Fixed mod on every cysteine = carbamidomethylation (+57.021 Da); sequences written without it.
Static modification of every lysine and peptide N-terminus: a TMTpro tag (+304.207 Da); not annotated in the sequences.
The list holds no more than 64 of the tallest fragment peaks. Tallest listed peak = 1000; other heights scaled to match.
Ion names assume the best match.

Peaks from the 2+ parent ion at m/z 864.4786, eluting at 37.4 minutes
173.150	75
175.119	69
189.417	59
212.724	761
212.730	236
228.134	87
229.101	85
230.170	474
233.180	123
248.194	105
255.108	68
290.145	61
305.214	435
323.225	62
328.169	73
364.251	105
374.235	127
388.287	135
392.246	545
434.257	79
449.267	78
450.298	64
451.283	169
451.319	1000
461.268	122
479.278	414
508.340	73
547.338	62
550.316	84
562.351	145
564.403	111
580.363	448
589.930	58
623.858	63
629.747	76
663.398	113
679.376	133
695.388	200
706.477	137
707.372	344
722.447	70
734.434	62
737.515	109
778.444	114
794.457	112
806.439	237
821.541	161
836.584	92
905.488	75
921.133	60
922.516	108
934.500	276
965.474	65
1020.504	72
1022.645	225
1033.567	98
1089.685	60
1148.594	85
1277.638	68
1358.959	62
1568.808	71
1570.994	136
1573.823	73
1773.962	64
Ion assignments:
- y1 +K, 451.32
- y2 +E, 580.36
- y3 +D, 695.39
- y4 +V, 794.46
- y5 +Q, 922.52
- b1 +S, 392.25
- b2 +S, 479.28
- b4 +PM, 707.37
- b5 +V, 806.44
- b6 +Q, 934.50
- b7 +V, 1033.57
- b8 +D, 1148.59
- b9 +E, 1277.64
- y2-H2O, 562.35
- y5-NH3, 905.49
- b2-H2O, 461.27
- a1, 364.25
- a2, 451.28
- a4, 679.38
- a5, 778.44
- int(VQ), 228.13
- int(PM), 229.10
- int(PMV), 328.17
- tag ion, 305.21
Best match: SSPMVQVDEK
Match probability: 99%
Molecular formula: C62[13C]14H128N14[15N]4O24S
Theoretical neutral mass: 1726.9421 Da
Precursor error: +0.3 ppm
Explained intensity: 54%
Bonds covered: 8 of 9
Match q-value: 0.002
Taxon: Rattus norvegicus
Precursor neutral mass: 1726.943 Da
Order taken from the database: P3-M4

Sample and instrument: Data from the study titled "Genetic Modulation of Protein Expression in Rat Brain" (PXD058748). The sample material stems from Rattus norvegicus. The sample: material: whole brain. Proteins were cut into peptides with trypsin. Spectra from Orbitrap Fusion, fragmentation method HCD.